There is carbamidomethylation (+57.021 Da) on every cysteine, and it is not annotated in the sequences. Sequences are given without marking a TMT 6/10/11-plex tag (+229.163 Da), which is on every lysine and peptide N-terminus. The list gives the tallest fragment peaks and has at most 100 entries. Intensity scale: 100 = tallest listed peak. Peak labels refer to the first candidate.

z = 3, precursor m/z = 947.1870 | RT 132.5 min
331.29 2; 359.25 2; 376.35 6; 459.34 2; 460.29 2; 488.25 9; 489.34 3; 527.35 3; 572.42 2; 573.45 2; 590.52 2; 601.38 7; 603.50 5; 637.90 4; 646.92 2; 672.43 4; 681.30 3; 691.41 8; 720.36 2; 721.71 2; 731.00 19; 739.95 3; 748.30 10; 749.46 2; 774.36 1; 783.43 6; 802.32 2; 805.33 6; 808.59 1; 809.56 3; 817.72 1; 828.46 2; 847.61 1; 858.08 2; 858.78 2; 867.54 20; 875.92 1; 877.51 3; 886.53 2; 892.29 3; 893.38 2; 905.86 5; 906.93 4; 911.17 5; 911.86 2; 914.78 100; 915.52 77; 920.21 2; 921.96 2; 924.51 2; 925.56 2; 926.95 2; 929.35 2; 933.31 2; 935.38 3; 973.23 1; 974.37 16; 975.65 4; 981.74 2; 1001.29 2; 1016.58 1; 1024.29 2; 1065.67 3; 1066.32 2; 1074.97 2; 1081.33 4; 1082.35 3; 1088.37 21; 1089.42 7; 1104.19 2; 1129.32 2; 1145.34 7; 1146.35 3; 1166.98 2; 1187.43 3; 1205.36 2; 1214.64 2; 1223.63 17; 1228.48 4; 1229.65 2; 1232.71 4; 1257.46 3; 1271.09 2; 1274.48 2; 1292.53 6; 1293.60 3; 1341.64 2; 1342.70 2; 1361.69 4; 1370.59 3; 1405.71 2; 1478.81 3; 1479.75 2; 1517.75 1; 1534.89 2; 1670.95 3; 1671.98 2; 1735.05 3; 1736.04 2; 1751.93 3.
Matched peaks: 376.35 y1 +K; 691.41 y4 +TTI; 877.51 y6 +SV; 974.37 y7 +P; 488.25 y7++; 1088.37 y8 +N; 1361.69 y11 +SSV; 527.35 b3 +TPV; 802.32 b5 +FQ; 1292.53 b10; 1478.81 b12 +SV; 739.95 b12++; 783.43 b13++ +S; 1751.93 b15 +SV; 1232.71 b22++; 867.54 b15-H2O++; 1223.63 b22-H2O++; 731.00 y12++ or b12-H2O++; 1089.42 y8 iso1; 1293.60 b10 iso1; 1479.75 b12 iso1
Ranked matches:
- TPVFQSSQTSSVSSVNPSVTTIK [0.99]
Modifications: only the fixed ones
Mass error: +0.4 ppm
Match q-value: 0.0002
Source protein: Golgin subfamily A member 5 (GOLGA5, Q8TBA6)

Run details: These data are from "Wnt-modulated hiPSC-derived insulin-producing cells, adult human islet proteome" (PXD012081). Sample: Homo sapiens. The sample: run type: fraction series; material: hiPSC-derived pancreatic endocrine cells and adult pancreatic islets (mixed in TMT pool); extract: basic pH reversed-phase peptide fraction. Protease for the digest: trypsin. Instrument: Orbitrap Fusion; fragmentation: CID. MS2 resolution: low (0.5 m/z tolerance).